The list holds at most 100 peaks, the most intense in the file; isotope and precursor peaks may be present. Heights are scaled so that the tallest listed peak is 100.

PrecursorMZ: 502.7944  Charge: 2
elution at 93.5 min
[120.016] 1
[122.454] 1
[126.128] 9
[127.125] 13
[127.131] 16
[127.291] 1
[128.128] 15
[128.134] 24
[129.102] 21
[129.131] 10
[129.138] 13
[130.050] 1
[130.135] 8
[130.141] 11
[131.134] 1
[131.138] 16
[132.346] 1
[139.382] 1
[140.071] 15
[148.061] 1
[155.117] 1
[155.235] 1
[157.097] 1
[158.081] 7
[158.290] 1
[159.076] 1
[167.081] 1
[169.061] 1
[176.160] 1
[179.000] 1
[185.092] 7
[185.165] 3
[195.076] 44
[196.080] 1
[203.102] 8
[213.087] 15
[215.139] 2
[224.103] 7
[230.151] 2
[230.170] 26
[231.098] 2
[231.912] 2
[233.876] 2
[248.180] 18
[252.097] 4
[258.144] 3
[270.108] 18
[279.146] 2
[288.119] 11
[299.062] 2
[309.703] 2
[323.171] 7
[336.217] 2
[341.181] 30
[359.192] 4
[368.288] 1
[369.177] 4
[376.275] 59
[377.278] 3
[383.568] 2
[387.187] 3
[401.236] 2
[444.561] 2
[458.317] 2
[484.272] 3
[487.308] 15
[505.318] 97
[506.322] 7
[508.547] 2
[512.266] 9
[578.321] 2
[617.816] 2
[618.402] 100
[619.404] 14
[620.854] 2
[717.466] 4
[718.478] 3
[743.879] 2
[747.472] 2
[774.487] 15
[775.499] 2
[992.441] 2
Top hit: ETGVIEK(+229.16)
Estimated probability: 98%
Modifications: a TMT 6/10/11-plex tag on K7; Precursor error: -1.0 ppm; Share of listed intensity explained: 73%; Bond coverage: 5 of 6; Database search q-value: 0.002
Assigned peaks: y(3) (618.40); y(2) (505.32); y(1) (376.28); intact tag (230.17); reporter ion (128.13); internal GV-CO (129.10); b(3)-H2O (270.11); reporter ion (131.14); reporter ion (127.13); reporter ion (128.13); y(2)-H2O (487.31); y(5) (774.49); b(2)-H2O (213.09); y(3) isotope (619.40); reporter ion (127.13); reporter ion (129.14); b(3) (288.12); reporter ion (130.14); reporter ion (129.13); reporter ion (126.13); a(2) (203.10); reporter ion (130.14); y(2) isotope (506.32); y(4) (717.47); a(4) (359.19); b(4)-H2O (369.18); y(1) isotope (377.28); b(4) (387.19); internal TGV (258.14); b(2) (231.10); internal GV (157.10); internal TG (159.08); reporter ion (131.13)

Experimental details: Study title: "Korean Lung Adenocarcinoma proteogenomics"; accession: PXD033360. The sample was prepared from Homo sapiens. Conditions of this sample: material: lung tissue; clinical group: never-smoker lung adenocarcinoma without EGFR or ALK alteration; extract: tryptic peptides, high-pH reversed-phase fraction, global proteome; fraction: 9. Protein digestion was performed with trypsin. The measurements used Q Exactive as the mass spectrometer and HCD for fragmentation.